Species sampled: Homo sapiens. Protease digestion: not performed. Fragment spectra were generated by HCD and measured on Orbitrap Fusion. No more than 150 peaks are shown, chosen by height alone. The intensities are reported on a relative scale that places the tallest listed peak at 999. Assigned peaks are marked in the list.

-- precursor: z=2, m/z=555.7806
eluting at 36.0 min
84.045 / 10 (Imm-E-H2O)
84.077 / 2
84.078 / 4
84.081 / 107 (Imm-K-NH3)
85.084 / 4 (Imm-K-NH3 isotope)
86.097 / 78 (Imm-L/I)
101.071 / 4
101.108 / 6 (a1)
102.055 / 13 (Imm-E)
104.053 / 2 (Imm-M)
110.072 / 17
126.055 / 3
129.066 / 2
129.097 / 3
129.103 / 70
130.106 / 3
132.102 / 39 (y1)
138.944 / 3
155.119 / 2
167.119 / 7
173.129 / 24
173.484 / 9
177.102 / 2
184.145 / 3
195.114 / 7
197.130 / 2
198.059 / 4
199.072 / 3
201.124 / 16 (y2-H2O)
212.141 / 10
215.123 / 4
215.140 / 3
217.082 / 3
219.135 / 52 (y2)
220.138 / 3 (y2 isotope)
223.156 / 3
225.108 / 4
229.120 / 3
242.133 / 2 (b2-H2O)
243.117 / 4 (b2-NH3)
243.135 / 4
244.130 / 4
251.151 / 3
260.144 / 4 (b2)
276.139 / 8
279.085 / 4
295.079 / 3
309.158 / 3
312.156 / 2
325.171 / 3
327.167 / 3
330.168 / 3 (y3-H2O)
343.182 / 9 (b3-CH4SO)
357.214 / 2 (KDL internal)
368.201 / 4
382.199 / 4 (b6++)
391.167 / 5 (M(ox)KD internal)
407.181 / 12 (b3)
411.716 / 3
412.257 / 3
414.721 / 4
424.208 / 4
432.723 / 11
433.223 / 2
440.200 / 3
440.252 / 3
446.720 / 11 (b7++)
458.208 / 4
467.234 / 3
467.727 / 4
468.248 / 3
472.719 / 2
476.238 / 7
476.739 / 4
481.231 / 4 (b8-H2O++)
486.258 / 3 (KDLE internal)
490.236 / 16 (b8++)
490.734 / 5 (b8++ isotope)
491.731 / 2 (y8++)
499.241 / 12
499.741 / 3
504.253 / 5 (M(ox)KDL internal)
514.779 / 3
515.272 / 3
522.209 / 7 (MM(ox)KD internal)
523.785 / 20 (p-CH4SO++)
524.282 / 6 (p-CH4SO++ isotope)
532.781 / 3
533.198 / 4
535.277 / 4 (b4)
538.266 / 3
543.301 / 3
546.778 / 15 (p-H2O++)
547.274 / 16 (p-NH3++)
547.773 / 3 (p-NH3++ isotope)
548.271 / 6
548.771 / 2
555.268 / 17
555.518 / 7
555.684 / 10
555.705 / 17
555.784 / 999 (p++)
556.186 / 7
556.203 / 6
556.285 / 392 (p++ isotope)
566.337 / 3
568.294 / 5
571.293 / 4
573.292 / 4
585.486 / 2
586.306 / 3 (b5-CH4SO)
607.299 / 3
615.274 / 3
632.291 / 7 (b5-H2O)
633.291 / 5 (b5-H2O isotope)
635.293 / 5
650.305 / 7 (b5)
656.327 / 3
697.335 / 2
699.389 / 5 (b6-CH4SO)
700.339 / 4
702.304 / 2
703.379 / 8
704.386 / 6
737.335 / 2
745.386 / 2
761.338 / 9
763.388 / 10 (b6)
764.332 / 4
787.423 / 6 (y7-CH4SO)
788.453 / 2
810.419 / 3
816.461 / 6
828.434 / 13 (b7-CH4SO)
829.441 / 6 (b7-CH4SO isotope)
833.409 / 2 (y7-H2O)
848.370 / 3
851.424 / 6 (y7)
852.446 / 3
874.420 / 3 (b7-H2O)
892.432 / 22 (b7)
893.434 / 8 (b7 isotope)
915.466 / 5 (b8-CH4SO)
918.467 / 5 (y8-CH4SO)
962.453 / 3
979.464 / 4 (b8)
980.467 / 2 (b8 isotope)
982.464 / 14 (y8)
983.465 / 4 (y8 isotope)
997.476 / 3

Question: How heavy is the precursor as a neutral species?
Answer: 1109.547 Da [(m/z − 1.00728) × 2].

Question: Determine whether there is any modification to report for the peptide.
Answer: Modified: yes (oxidation on M3).

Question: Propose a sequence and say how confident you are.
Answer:
1. KMM(ox)KDLESL | 99%

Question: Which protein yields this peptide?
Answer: Stromal interaction molecule 2 (STIM2, Q9P246), residues 247 to 255.

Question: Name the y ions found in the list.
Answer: y1, y2, y7 and y8.